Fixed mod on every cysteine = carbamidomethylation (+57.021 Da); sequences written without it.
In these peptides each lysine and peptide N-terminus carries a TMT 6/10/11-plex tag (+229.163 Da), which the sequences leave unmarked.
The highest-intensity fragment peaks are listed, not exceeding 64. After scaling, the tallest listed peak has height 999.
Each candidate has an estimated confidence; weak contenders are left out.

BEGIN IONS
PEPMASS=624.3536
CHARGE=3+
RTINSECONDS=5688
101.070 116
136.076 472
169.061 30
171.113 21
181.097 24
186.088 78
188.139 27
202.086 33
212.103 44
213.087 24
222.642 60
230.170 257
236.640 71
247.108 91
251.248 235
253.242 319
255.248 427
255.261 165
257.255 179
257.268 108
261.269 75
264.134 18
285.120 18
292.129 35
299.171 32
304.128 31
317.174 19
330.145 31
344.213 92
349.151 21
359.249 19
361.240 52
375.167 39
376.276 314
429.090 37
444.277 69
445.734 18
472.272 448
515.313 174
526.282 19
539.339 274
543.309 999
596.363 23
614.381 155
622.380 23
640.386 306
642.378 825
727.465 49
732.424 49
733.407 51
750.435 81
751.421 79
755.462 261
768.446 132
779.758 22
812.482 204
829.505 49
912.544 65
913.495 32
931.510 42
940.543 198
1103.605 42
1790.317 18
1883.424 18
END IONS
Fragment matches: 101.070 = immonium Q, 136.076 = immonium Y, 171.113 = int. AV, 186.088 = int. GQ, 230.170 = tag ion, 264.134 = int. QY-CO, 292.129 = int. QY, 299.171 = int. QAV, 344.213 = b1, 349.151 = int. GQY, 359.249 = y1-NH3, 376.276 = y1, 444.277 = a2, 472.272 = b2, 515.313 = a3, 526.282 = b3-NH3, 539.339 = y2, 543.309 = b3, 614.381 = a4, 622.380 = y3-H2O, 640.386 = y3, 642.378 = b4, 727.465 = a5, 750.435 = y4-H2O, 751.421 = y4-NH3, 755.462 = b5, 768.446 = y4, 812.482 = b6, 912.544 = a7, 913.495 = y5-H2O, 931.510 = y5, 940.543 = b7, 1103.605 = b8
Assignment: NQAVIGQYQTYK
Estimated probability: 0.99
Other candidates: none close
Mods: only the fixed ones | Elemental formula: C79[13C]8H137N19[15N]2O24 | Theoretical neutral mass: 1870.0354 Da | Precursor mass error: +1.9 ppm | Share of listed intensity explained: 71% | Bonds covered: 11 of 11 | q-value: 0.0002 | Observed mass: 1870.039 Da | Residues the ladder does not order: none

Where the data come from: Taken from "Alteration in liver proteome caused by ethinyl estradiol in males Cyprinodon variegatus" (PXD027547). Sample origin: Cyprinodon variegatus. Conditions of this sample: run type: fraction series; material: liver; sex: male; TMT mix: 5 ethinyl estradiol 100 ng/L pools and 5 solvent control (DMSO) pools; time: 7 days exposure. Protease for the digest: trypsin. Recorded on LTQ Orbitrap Elite.